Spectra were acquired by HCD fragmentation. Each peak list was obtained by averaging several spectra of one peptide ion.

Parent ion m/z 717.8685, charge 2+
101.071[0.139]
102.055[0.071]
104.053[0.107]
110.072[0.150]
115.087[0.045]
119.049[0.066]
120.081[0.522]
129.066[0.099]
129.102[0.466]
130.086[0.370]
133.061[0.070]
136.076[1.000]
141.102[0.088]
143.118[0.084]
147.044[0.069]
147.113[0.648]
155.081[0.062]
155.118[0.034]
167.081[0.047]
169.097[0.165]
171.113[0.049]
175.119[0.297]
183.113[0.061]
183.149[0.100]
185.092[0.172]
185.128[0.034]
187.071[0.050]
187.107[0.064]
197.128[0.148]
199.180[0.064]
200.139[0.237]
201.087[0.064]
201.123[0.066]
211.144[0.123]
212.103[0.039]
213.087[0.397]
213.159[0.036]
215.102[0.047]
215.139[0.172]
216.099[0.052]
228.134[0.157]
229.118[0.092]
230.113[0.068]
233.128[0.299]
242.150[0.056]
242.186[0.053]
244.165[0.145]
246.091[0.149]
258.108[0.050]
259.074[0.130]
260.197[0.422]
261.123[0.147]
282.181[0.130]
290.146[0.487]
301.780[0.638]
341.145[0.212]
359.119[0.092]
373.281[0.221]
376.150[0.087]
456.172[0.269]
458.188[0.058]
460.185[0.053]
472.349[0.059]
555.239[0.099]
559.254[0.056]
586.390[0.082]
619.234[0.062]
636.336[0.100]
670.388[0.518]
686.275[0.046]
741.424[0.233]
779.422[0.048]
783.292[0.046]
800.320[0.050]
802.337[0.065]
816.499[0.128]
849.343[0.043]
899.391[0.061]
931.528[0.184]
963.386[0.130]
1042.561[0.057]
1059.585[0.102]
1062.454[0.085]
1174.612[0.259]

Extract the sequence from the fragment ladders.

With a charge of 2+, the precursor at m/z 717.8685 amounts to 1433.722 Da as a neutral molecule.

For the y series, read from the C-terminus and start from water plus a proton (19.018):
y1 147.113: +128.095 = K
y2 260.197: +113.084 = L/I
y3 373.281: +113.084 = L/I
y4 472.349: +99.068 = V
y5 586.390: +114.041 = N
y7 816.499: +230.109 = a gap that may be E + T, or M + V (this step gives no order)
y8 931.528: +115.029 = D
y9 1059.585: +128.057 = Q
y10 1174.612: +115.027 = D
Last y ion to whole peptide (MH+): 260.12 = a gap that may be L/I + M(+15.99), or P + Y (this step gives no order)

Reading from the N-terminal end, the b series starts at a proton (1.007):
b2 261.123: +260.116 = a gap that may be L/I + M(+15.99), or P + Y (this step gives no order)
b3 376.150: +115.027 = D
b5 619.234: +243.084 = a gap that may be D + Q, or E + N, or G + W (this step gives no order)
b7 849.343: +230.109 = a gap that may be E + T, or M + V (this step gives no order)
b8 963.386: +114.043 = N
b9 1062.454: +99.068 = V
Step from the last b ion to MH+ less water: 354.27 = residues not identified by this step

From these steps alone: <260.116>DQD<230.109>NVLLK. L = Leu or Ile.

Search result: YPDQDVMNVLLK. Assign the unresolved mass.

The gap of 260.116 is YP, calculated 260.116.
The gap of 230.109 is VM, calculated 230.109.
The whole peptide comes to 1433.722 Da, against 1433.722 measured.

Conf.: 0.99
Interpreted peaks: Imm-Q at 101.071 | Imm-M at 104.053 | y1-H2O at 129.102 | y1-NH3 at 130.086 | Imm-Y at 136.076 | y1 at 147.113 | a2 at 233.128 | y2-H2O at 242.186 | y2 at 260.197 | b2 at 261.123 | int(PDQ) at 341.145 | int(DQD) at 359.119 | y3 at 373.281 | b3 at 376.150 | int(PDQD) at 456.172 | int(DQDV) at 458.188 | int(DVMN) at 460.185 | y4 at 472.349 | int(PDQDV) at 555.239 | y5 at 586.390 | b5 at 619.234 | y11^2 at 636.336 | int(PDQDVM) at 686.275 | y7 at 816.499 | b7 at 849.343 | y8 at 931.528 | b8 at 963.386 | y9-NH3 at 1042.561 | y9 at 1059.585 | b9 at 1062.454 | y10 at 1174.612